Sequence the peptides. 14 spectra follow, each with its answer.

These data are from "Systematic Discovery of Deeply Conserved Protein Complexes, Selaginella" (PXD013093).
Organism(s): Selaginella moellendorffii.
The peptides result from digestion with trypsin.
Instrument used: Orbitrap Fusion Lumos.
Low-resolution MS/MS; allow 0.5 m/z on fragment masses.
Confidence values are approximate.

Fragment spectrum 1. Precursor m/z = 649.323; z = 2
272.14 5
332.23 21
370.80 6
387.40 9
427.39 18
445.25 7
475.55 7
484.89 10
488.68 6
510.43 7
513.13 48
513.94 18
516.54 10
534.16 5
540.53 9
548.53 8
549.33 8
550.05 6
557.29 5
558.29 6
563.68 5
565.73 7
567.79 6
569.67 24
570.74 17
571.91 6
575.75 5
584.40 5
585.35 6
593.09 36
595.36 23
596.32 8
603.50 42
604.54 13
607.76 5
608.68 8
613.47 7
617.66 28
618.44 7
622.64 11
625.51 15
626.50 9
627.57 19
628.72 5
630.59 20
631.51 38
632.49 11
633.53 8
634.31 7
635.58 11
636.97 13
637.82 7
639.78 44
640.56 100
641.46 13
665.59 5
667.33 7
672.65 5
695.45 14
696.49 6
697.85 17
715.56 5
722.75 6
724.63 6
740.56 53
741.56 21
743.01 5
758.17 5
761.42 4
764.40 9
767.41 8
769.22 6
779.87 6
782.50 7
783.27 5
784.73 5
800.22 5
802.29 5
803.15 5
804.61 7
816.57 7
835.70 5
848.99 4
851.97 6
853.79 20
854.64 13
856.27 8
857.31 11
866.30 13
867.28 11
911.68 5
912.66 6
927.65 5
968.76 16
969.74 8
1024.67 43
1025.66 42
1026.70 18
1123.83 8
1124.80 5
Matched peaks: prec-H2O²⁺ = 640.56, y6 = 740.56, b9²⁺ = 513.13, b9 = 1024.67, y5 = 603.50, y10²⁺ = 593.09, y6 13C = 741.56, y7 = 853.79, b4-H2O or y7²⁺ = 427.39, y8 = 968.76, b6 = 695.45, y7 13C = 854.64, y5 13C = 604.54, y8²⁺ = 484.89, y4 = 516.54, b7-H2O = 764.40, y3 = 387.40, b10 = 1123.83, y8 13C = 969.74, b7 = 782.50, b4 = 445.25, b6 13C = 696.49, b8 = 911.68, y7-H2O = 835.70, b10 13C = 1124.80
Possible identities:
- [+42.0106]-ASEDLHSELVR (confidence 99%)
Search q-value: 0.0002
Organism: Selaginella moellendorffii

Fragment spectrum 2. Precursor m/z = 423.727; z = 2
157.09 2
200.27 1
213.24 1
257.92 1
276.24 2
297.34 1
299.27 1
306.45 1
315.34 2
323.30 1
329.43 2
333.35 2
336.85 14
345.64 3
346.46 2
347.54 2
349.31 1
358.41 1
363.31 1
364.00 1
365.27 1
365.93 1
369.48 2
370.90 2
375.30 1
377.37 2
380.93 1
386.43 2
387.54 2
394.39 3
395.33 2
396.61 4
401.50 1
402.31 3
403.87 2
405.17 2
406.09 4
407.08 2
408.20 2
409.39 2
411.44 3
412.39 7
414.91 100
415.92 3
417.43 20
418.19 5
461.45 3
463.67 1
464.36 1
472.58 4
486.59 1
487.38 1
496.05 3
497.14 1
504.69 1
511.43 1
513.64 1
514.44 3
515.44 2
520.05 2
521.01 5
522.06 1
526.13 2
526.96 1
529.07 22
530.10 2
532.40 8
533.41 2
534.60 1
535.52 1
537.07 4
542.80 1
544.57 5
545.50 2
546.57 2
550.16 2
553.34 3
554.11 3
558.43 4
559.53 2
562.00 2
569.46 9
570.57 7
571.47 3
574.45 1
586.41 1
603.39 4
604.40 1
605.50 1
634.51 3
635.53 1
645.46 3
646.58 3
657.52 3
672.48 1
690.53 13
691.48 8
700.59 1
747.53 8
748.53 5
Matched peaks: prec-H2O²⁺ = 414.91, y6-H2O²⁺ = 336.85, y6 = 690.53, y4 = 532.40, y7 = 747.53, y6 13C = 691.48, y7 13C = 748.53, y5 = 603.39, y3 = 461.45, y4 13C = 533.41, y2 = 333.35, y5 13C = 604.40
Possible identities:
- VGSAAQWK (confidence 99%)
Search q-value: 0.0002
Organism: Selaginella moellendorffii

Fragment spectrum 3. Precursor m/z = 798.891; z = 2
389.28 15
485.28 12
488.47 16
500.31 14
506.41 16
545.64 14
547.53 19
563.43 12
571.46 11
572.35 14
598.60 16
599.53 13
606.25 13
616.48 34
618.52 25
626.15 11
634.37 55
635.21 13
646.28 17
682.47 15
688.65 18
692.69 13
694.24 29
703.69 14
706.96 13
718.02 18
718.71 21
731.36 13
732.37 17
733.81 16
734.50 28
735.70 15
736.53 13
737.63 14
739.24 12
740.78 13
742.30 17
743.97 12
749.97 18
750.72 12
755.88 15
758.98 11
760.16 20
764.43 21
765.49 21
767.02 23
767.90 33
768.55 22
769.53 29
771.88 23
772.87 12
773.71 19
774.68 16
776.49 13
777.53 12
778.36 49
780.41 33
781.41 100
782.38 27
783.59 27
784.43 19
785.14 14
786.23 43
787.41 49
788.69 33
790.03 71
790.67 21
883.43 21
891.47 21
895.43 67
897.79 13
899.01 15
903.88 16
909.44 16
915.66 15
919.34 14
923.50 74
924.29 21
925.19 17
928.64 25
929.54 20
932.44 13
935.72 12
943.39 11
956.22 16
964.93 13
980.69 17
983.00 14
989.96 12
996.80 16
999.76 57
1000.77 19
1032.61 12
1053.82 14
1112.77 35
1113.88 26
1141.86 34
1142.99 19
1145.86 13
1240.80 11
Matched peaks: y7 = 781.41, prec-H2O²⁺ = 790.03, y9 = 999.76, y10 = 1112.77, y7 13C = 782.38, y10 13C = 1113.88, y6 = 618.52, y8 = 928.64, y5 = 547.53, y9 13C = 1000.77, b9-H2O = 1032.61, b4 = 485.28
Possible identities:
- YTGYIAM[+15.9949]YATLASR (confidence 90%)
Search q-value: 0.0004
Organism: Selaginella moellendorffii

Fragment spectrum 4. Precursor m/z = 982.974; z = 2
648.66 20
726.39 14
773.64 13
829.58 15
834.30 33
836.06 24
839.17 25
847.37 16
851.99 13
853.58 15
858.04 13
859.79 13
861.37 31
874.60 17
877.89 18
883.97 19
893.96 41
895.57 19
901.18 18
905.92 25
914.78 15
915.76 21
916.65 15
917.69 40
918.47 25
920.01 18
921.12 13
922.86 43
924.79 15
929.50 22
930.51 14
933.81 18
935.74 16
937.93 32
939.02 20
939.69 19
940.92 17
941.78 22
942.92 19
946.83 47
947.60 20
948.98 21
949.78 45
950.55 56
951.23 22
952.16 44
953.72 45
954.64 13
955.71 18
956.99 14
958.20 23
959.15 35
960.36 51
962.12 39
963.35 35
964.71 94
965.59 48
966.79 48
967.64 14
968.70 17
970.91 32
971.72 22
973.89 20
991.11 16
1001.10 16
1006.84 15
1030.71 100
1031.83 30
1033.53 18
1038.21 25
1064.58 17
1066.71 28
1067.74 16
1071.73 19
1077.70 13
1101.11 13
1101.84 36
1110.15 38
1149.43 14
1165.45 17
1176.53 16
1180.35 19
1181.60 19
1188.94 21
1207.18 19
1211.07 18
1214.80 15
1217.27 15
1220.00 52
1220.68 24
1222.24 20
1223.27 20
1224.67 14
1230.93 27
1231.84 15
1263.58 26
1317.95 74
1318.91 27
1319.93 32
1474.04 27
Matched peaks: y9 = 1030.71, y12 = 1317.95, y10 = 1101.84, y9 13C = 1031.83, y12 13C = 1318.91, y11 = 1230.93, y14 = 1474.04, y5 or b7 = 648.66, y8 = 933.81, b10 = 935.74, y11 13C = 1231.84
Possible identities:
- ASSM[+15.9949]VGVSEAPVGEWSVTR (confidence 99%)
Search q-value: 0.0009
Organism: Selaginella moellendorffii

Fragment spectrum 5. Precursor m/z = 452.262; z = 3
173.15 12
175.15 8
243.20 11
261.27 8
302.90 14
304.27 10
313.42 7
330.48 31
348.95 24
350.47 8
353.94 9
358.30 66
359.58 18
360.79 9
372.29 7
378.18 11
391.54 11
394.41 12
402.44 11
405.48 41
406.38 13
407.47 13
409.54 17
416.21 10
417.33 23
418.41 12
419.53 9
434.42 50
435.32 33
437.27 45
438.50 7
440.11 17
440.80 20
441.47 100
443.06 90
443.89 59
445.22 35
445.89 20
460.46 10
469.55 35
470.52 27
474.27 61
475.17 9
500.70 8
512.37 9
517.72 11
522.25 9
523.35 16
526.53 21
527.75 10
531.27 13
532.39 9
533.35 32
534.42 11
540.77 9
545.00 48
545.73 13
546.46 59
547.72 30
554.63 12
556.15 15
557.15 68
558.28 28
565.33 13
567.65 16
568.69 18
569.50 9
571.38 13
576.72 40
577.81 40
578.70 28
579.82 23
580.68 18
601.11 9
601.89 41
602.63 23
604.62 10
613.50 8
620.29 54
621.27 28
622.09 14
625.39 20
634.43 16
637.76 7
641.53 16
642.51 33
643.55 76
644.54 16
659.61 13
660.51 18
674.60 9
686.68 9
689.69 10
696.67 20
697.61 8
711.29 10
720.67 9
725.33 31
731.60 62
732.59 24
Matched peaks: y4 = 546.46, b7²⁺ = 405.48, y9²⁺ = 577.81, y5²⁺ = 330.48, b6²⁺ = 348.95, y3 = 417.33, b9²⁺ = 526.53, y10²⁺ = 634.43, a2 = 173.15, y2 = 304.27, y1 = 175.15
Possible identities:
- SLRPLELELER (confidence 98%)
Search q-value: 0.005

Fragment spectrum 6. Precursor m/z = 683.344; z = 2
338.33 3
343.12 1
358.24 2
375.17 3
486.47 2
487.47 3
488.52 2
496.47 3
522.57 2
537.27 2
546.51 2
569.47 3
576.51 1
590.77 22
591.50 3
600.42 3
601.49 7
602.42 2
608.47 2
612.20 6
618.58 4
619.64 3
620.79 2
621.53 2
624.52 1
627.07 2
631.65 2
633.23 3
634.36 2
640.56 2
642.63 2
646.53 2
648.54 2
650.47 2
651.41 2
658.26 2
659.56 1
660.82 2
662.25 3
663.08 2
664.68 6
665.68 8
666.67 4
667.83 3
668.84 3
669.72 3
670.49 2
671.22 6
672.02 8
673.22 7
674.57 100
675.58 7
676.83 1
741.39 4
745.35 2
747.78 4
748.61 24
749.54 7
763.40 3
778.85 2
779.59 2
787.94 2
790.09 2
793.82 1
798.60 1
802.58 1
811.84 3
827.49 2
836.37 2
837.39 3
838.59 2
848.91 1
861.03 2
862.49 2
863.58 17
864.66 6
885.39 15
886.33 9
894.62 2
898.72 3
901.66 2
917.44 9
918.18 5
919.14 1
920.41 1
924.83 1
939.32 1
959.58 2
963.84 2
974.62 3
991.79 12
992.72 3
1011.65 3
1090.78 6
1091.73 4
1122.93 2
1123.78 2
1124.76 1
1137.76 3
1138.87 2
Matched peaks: prec-H2O²⁺ = 674.57, y6 = 748.61, y7 = 863.58, y8 = 991.79, y6 13C = 749.54, b5-NH3 = 601.49, y9 = 1090.78, y7 13C = 864.66, b5 = 618.58, y9 13C = 1091.73, y8 13C = 992.72, y2 = 338.33, b9-NH3 = 1011.65, b5-H2O = 600.42, y8²⁺ = 496.47, y8-NH3 = 974.62, b5-NH3 13C = 602.42
Possible identities:
- QFVQDPEALYR (confidence 99%)
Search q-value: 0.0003
Organism: Selaginella moellendorffii

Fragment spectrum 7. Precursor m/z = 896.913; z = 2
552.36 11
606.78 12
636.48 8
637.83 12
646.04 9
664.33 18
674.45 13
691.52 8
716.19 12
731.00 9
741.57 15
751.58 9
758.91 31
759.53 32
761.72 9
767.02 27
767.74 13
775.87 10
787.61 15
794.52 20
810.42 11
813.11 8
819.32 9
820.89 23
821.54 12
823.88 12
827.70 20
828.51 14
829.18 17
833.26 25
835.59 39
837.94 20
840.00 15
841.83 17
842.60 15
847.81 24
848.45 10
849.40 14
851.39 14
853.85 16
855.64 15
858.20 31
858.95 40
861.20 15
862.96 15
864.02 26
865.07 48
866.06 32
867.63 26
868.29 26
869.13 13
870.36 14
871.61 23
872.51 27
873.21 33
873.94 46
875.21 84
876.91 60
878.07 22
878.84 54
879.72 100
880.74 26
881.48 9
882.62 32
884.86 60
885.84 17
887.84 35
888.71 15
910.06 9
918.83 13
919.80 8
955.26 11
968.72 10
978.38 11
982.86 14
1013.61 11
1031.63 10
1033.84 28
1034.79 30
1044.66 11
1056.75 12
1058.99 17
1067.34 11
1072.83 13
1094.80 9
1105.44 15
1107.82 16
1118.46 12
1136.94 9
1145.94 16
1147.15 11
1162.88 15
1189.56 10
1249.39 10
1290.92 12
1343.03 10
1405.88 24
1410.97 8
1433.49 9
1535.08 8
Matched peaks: b7 = 875.21, prec-H2O²⁺ = 887.84, y11²⁺ = 646.04, y7 = 819.32, y6 = 691.52
Possible identities:
- MQQDKEDVQNEVSSR (confidence 99%)
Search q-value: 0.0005

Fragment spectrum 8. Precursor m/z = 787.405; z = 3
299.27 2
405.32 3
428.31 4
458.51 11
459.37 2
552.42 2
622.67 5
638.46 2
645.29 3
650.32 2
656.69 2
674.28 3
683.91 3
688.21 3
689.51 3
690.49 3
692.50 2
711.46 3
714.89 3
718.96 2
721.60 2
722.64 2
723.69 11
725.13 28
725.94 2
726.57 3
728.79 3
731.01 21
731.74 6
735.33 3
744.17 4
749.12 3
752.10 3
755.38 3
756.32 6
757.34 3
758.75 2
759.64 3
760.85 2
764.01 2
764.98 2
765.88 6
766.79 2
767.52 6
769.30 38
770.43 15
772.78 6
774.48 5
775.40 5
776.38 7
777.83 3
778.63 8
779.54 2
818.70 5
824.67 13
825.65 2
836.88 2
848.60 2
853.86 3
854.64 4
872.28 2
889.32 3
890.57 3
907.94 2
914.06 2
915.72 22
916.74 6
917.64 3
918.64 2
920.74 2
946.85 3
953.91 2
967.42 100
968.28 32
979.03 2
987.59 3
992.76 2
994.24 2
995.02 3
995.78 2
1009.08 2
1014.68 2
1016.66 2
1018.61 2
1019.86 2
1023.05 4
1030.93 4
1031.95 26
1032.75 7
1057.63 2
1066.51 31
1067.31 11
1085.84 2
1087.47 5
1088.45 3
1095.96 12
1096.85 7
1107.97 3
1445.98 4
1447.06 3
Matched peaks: y19²⁺ = 967.42, y15²⁺ = 769.30, y21-H2O³⁺ = 725.13, y20²⁺ = 1031.95, y9 = 915.72, y21³⁺ = 731.01, b8 = 824.67, y21²⁺ = 1095.96, b14²⁺ = 723.69, y9²⁺ = 458.51, y9 13C = 916.74, b4 = 428.31, b14 = 1445.98, b13²⁺ = 674.28, b22²⁺ = 1107.97, y7 = 689.51, b14 13C = 1447.06, b8 13C = 825.65, b17²⁺ = 872.28
Possible identities:
- AVQEPEAVPKPEAVPEAAEEAAK (confidence 99%)
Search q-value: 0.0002
Organism: Selaginella moellendorffii

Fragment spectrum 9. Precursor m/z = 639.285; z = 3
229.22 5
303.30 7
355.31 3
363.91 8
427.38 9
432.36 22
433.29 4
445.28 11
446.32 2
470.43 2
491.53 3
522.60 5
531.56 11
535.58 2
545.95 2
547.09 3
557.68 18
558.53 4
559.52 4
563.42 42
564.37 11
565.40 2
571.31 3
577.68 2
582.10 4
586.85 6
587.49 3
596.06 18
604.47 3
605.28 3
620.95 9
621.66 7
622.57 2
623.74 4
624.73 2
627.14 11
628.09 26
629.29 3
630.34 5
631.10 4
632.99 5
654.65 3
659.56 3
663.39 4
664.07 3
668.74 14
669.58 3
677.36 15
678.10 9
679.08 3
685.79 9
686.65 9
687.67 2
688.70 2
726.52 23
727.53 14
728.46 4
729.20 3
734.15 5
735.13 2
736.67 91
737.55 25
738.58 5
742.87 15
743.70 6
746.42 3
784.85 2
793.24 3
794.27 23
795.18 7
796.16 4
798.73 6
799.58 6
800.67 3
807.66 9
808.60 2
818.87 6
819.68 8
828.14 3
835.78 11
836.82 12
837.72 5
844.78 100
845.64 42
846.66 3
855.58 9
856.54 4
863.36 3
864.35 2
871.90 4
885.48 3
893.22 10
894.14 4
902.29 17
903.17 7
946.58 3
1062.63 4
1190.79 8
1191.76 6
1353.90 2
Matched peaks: y13²⁺ = 844.78, y11²⁺ = 736.67, y4 = 563.42, y5 = 726.52, y12²⁺ = 794.27, y3 = 432.36, b10²⁺ = 596.06, y14²⁺ = 902.29, b11²⁺ = 677.36, b12²⁺ = 742.87, y5 13C = 727.53, b9²⁺ = 531.56, y4 13C = 564.37, b4 = 445.28, y14-H2O²⁺ = 893.22, b13²⁺ = 807.66, b4-H2O = 427.38, y6 = 855.58, b10 = 1190.79, y2 = 303.30, b10 13C = 1191.76, b7 = 799.58, b2 = 229.22, y3 13C = 433.29, y6 13C = 856.54, b8 = 946.58, b7 13C = 800.67, b4 13C = 446.32
Possible identities:
- LDTDPEKFDEYMEQR (confidence 99%)
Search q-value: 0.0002

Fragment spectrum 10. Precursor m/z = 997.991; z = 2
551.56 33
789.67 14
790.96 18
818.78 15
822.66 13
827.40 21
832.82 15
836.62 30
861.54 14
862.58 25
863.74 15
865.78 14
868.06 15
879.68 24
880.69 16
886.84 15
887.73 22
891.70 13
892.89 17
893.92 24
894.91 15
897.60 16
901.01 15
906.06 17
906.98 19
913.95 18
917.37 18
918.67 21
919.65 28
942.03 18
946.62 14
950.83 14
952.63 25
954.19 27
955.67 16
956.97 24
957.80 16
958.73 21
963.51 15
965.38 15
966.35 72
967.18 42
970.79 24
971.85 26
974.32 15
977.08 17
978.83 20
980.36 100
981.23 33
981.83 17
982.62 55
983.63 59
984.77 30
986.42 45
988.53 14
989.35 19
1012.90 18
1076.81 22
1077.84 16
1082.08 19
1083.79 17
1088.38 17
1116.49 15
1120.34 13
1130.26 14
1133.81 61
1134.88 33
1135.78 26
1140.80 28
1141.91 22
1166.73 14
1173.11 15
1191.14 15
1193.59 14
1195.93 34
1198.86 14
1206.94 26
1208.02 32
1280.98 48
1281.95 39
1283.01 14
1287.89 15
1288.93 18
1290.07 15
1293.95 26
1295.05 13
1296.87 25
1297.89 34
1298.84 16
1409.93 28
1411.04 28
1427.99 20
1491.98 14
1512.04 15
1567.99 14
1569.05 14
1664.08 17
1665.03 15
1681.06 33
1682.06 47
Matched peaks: y11 = 1133.81, y12 = 1280.98, y12 13C = 1281.95, y11 13C = 1134.88, b16 = 1681.06, y13 = 1409.93, y13 13C = 1411.04, b9 = 919.65, b8 = 862.58, y10 = 1076.81, y8 = 918.67, prec-H2O²⁺ = 989.35, y10 13C = 1077.84, b8 13C = 863.74, y7 = 789.67
Possible identities:
- NLADATEFGSAEFDVLPAK (confidence 90%)
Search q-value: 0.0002

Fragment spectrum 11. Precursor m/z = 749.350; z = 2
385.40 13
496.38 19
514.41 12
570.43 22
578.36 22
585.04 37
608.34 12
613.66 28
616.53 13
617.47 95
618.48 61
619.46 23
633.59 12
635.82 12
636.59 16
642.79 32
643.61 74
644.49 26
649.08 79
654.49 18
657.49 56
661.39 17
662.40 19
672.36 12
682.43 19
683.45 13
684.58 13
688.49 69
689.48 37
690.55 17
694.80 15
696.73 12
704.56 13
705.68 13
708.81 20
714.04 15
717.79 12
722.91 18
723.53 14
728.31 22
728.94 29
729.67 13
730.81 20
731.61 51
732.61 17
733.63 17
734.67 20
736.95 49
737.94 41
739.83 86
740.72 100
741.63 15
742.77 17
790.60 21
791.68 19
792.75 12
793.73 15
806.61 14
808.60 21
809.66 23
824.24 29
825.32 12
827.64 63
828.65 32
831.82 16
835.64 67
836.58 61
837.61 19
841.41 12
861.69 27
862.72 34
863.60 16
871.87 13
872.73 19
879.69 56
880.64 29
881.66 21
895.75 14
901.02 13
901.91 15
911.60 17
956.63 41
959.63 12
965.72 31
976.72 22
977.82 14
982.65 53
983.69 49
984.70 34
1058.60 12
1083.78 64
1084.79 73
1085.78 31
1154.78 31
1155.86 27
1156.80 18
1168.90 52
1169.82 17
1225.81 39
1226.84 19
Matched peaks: prec-H2O²⁺ = 740.72, y12²⁺ = 649.08, y7 = 827.64, y5 = 657.49, y10 = 1168.90, y8 = 956.63, y11 = 1225.81, y10²⁺ = 585.04, y7 13C = 828.65, y11²⁺ = 613.66, y4 = 570.43, y11 13C = 1226.84, y10 13C = 1169.82, b11-NH3 = 1058.60, a6 = 514.41
Possible identities:
- SNAGPDEGLSFTFR (confidence 99%)
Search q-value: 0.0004

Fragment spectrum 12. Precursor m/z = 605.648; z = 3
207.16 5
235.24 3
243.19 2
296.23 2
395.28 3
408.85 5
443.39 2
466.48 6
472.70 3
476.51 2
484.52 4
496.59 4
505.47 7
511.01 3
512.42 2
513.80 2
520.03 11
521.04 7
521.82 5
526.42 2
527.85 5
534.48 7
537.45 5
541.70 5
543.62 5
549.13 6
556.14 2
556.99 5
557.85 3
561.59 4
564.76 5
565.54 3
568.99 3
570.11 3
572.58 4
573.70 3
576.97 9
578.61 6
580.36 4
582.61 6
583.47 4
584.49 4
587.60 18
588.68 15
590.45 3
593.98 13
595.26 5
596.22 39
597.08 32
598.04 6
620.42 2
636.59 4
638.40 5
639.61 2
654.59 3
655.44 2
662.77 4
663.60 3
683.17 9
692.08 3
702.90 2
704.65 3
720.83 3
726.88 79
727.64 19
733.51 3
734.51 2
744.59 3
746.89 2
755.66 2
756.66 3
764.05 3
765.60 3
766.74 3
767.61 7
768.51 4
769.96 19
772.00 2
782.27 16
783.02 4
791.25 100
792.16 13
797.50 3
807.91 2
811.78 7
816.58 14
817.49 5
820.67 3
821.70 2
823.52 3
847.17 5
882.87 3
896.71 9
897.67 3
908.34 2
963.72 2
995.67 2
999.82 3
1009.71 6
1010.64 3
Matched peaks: y15²⁺ or b15²⁺ = 791.25, y14²⁺ = 726.88, y8 = 816.58, y13²⁺ = 683.17, y16³⁺ = 576.97, y8 13C = 817.49, b2 = 235.24
Possible identities:
- SFESGLLHKPVGEEASK (confidence 99%)
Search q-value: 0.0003
Organism: Selaginella moellendorffii

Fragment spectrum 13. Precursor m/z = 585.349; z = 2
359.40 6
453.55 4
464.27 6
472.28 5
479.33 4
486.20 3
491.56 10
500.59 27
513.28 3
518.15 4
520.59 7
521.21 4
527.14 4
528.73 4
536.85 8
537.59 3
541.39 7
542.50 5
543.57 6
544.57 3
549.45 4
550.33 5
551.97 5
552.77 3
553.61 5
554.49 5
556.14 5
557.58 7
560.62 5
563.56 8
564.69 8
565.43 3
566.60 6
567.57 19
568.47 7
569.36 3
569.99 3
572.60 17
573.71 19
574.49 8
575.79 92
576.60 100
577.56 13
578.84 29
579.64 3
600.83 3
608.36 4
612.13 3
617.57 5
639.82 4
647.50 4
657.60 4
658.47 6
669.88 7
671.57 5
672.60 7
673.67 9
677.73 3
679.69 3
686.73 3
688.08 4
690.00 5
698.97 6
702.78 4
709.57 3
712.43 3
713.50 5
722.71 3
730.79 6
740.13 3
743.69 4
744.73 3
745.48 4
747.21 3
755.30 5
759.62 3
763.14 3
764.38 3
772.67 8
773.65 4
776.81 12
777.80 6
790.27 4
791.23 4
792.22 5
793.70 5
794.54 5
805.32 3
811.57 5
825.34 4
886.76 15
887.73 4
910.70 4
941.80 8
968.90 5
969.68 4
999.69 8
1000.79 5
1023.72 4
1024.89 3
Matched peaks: prec-H2O²⁺ = 576.60, y9²⁺ = 500.59, b6-NH3 = 567.57, y8 = 886.76, y9-H2O²⁺ = 491.56, y9 = 999.69, y7 = 772.67, b6-NH3 13C = 568.47, y3 = 359.40, y9 13C = 1000.79, b8 = 811.57, b9 = 910.70, b10 = 1023.72, y8 13C = 887.73, y7 13C = 773.65, b10 13C = 1024.89, b7 = 712.43
Possible identities:
- AVLNGEQVVIK (confidence 99%)
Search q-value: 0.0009
Organism: Selaginella moellendorffii

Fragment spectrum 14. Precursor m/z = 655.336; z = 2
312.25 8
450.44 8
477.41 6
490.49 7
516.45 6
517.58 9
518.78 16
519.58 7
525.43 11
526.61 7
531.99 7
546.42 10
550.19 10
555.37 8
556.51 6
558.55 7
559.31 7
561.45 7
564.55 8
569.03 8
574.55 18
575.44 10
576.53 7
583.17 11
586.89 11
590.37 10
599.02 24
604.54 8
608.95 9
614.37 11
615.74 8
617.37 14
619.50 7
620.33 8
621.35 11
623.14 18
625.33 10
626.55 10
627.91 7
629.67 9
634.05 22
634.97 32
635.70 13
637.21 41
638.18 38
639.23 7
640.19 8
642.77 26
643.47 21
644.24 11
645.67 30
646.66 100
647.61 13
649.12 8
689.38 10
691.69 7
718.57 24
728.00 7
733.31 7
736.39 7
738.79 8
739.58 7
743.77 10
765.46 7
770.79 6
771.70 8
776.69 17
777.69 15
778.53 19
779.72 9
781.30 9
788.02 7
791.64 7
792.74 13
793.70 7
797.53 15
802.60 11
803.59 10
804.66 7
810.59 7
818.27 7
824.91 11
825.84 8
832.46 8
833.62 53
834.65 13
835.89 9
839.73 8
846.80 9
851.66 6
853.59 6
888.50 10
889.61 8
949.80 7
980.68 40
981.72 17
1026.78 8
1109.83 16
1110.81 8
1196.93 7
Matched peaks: prec-H2O²⁺ = 646.66, y9 = 833.62, y10 = 980.68, y12²⁺ = 599.02, y6 = 574.55, y10 13C = 981.72, y8 = 776.69, y11 = 1109.83, y9 13C = 834.65, b6 = 621.35, y5 = 517.58, b9-H2O = 832.46, y11 13C = 1110.81, b3-H2O = 312.25, b7 = 736.39, a8 = 765.46, b5-H2O = 516.45, b4 = 477.41
Possible identities:
- ISEFGSDGGLSLK (confidence 99%)
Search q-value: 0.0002
Organism: Selaginella moellendorffii